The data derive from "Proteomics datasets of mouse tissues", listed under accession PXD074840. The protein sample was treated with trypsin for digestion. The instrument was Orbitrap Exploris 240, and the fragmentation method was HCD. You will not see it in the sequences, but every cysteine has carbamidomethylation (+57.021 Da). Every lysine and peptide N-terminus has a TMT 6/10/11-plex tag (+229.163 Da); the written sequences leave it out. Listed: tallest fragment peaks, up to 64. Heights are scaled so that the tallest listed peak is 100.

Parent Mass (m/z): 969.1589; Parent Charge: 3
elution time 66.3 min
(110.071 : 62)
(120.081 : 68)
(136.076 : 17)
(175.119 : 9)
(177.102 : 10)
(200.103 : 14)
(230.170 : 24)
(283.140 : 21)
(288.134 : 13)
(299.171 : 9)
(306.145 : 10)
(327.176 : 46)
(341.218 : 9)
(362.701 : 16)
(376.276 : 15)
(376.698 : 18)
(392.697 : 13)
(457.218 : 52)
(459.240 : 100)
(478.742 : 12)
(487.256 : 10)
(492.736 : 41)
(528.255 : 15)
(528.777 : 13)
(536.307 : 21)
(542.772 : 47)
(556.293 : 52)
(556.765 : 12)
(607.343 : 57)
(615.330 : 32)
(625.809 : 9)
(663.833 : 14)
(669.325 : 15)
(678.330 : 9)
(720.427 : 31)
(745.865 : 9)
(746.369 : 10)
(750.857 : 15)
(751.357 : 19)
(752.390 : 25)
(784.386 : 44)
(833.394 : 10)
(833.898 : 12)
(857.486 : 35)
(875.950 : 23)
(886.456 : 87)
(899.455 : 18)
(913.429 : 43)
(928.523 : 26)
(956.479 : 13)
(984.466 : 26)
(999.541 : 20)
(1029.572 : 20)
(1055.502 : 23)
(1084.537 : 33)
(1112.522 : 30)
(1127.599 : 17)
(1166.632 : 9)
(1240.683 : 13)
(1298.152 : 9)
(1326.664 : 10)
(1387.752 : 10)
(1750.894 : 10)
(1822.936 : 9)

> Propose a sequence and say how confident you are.
  EQQHFGQPSSYFLQLPQAMGLNR (very high, 99%)

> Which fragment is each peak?
- 110.07: imm. H
- 120.08: imm. F
- 136.08: imm. Y
- 175.12: y1+
- 230.17: whole tag
- 283.14: int GQP
- 376.70: b4++
- 478.74: b6++
- 542.77: b7++
- 615.33: b3+
- 625.81: b9-H2O++
- 669.33: b10-H2O++
- 678.33: b10++
- 750.86: b11-H2O++
- 751.36: b11-H2O++ iso1
- 752.39: b4+
- 833.39: b12++
- 833.90: b12++ iso1
- 886.46: y8+
- 899.46: b5+
- 956.48: b6+
- 999.54: y9+
- 1084.54: b7+
- 1127.60: y10+
- 1240.68: y11+
- 1387.75: y12+

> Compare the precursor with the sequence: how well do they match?
Computed m/z 969.1587, giving +0.2 ppm error.

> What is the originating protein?
Kynurenine--oxoglutarate transaminase 1 (Kyat1, Q8BTY1), residues 295 to 317.